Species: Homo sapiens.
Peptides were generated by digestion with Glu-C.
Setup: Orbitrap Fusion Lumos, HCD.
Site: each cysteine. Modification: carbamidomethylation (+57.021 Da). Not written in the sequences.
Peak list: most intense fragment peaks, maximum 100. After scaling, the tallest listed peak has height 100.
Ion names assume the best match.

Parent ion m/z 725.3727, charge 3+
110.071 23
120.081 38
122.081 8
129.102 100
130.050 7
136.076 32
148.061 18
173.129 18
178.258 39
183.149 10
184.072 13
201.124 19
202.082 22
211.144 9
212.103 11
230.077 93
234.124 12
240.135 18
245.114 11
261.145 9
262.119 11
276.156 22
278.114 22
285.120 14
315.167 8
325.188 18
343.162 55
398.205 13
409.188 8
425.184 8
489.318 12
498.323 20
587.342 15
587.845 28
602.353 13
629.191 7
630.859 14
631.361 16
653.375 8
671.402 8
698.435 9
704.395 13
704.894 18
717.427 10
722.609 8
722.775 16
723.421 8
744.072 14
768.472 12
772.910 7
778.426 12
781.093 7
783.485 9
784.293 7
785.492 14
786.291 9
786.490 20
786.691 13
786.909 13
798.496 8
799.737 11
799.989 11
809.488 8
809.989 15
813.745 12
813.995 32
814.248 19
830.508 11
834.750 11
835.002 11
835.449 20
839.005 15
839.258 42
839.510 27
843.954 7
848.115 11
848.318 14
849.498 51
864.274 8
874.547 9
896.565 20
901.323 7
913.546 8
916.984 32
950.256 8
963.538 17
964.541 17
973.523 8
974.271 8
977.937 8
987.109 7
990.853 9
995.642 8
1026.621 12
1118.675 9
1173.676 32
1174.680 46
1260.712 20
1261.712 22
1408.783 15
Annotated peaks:
y1 +E 148.061
y2 +I 261.145
y3 +H 398.205
y5 +RV 653.375
y7 +PV 849.498
y8 +N 963.538
y10 +PL 1173.676
y10^2+ 587.342
y11 +S 1260.712
y11^2+ 630.859
y12^2+ +F 704.395
b2 +ND 230.077
b3 +I 343.162
y1-H2O 130.050
y4-H2O^2+ 240.135
a2 202.082
a3 315.167
internal PLN 325.188
internal NFF 409.188
internal YNF 425.184
imm. H 110.071
imm. F 120.081
imm. Y 136.076
y11^2+ M+1 631.361
y12^2+ M+1 704.894
y8 M+1 964.541
y10 M+1 1174.680
y11 M+1 1261.712
Proposed sequence: NDIYNFFSPLNPVRVHIE, probability 99%
Modifications: none; Monoisotopic mass: 2173.0956 Da; Precursor error: +0.3 ppm; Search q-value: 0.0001; Order taken from the database: N1-D2, Y4-F6, P9-L10, P12-V13, R14-V15